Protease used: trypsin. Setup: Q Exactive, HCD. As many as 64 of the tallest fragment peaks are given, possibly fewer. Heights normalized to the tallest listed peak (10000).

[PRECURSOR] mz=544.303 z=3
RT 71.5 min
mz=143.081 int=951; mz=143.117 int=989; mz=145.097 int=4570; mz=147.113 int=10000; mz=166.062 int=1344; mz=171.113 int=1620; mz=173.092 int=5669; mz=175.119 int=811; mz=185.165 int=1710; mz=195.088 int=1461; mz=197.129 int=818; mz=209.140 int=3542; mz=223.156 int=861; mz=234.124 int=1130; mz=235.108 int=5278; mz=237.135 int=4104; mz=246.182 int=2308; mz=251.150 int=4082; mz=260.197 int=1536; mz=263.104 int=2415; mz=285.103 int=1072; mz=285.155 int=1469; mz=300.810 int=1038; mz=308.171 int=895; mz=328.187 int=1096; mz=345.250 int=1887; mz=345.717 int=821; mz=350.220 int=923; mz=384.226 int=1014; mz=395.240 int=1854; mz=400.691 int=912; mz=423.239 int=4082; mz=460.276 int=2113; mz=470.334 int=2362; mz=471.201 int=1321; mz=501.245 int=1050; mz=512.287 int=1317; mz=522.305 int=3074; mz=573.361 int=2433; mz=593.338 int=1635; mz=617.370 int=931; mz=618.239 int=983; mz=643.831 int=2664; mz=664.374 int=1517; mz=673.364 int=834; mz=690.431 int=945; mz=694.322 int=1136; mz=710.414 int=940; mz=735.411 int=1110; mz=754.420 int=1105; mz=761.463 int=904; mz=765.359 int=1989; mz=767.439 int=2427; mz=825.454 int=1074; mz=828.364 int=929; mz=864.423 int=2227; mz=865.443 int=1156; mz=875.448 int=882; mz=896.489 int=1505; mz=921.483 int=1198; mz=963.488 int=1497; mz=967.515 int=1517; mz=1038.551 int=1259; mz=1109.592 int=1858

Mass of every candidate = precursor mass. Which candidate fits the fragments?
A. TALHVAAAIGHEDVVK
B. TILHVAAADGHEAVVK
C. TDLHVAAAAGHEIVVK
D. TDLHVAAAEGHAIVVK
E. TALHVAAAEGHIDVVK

TALHVAAAEGHIDVVK, labeled E. b and y ions matched: 16 for A, 4 for B, 4 for C, 4 for D and 21 for E.

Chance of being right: 0.98
Interpreted peaks: 147.113 y1+, 246.182 y2+, 345.250 y3+, 460.276 y4+, 573.361 y5+, 710.414 y6+, 767.439 y7+, 384.226 y7++, 896.489 y8+, 967.515 y9+, 1038.551 y10+, 1109.592 y11+, 673.364 y13++, 173.092 b2+, 423.239 b4+, 522.305 b5+, 593.338 b6+, 664.374 b7+, 735.411 b8+, 921.483 b10+, 643.831 b13++, 145.097 a2+, 395.240 a4+, 143.081 internal-AA, 143.117 internal-VA-CO, 171.113 internal-VA, 195.088 internal-GH, 209.140 internal-HV-CO, 223.156 internal-LH-CO, 237.135 internal-HV, 251.150 internal-LH, 308.171 internal-HVA, 328.187 internal-IDV, 350.220 internal-LHV